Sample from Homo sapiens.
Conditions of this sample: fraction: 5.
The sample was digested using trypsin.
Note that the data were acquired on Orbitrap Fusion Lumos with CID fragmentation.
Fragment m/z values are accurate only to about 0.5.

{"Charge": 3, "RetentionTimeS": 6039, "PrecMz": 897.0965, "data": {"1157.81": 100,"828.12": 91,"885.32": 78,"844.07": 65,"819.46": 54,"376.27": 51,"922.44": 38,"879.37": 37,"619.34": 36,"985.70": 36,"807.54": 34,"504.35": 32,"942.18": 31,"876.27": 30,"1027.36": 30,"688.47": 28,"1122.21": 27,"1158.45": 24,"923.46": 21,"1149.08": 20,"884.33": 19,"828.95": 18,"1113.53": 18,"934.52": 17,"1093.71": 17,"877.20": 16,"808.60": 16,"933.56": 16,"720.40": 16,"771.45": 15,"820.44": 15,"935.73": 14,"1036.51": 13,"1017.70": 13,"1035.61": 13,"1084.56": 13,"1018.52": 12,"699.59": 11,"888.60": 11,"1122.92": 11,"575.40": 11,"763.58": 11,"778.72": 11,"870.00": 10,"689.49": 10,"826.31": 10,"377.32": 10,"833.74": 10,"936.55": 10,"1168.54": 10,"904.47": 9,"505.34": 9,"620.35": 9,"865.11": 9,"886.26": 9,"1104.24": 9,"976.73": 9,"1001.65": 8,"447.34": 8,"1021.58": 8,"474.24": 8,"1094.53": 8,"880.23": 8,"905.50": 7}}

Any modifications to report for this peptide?
Yes. The peptide carries the following: a TMT 6/10/11-plex tag on the N-terminus, oxidation on M8 and a TMT 6/10/11-plex tag on K20.

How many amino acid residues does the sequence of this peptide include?
20 residues in total.

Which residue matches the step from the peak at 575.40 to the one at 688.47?
A gap of 113.07 fits leucine or isoleucine (L/I), residue mass 113.08.

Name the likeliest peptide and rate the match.
(tmt)-LMTIMDSM(ox)NDQELDSTDGAK(tmt)
Estimated confidence: firm

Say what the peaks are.
1157.81: b19²⁺
828.12: b12²⁺
819.46: b5
376.27: y1
922.44: y7
619.34: y4
985.70: b15²⁺
807.54: y6
504.35: y3
942.18: b14²⁺
688.47: b4
1122.21: b18²⁺
923.46: y7 13C
884.33: b13²⁺
934.52: b6
1093.71: b17²⁺
808.60: y6 13C
720.40: y5
820.44: b5 13C
1035.61: y8
1084.56: b17-H2O²⁺
699.59: b10²⁺
575.40: b3
763.58: b11²⁺
689.49: b4 13C
377.32: y1 13C
1168.54: b8
904.47: y7-H2O
505.34: y3 13C
620.35: y4 13C
1001.65: y16²⁺
447.34: y2
1021.58: b7
474.24: b2

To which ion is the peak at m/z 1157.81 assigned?
The identity of the m/z 1157.81 peak is b19²⁺: the first 19 residues (LMTIMDSMNDQELDSTDGA), charge 2+.

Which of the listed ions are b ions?
b2, b3, b4, b5, b6, b7, b8, b10, b11, b12, b13, b14, b15, b17, b18 and b19.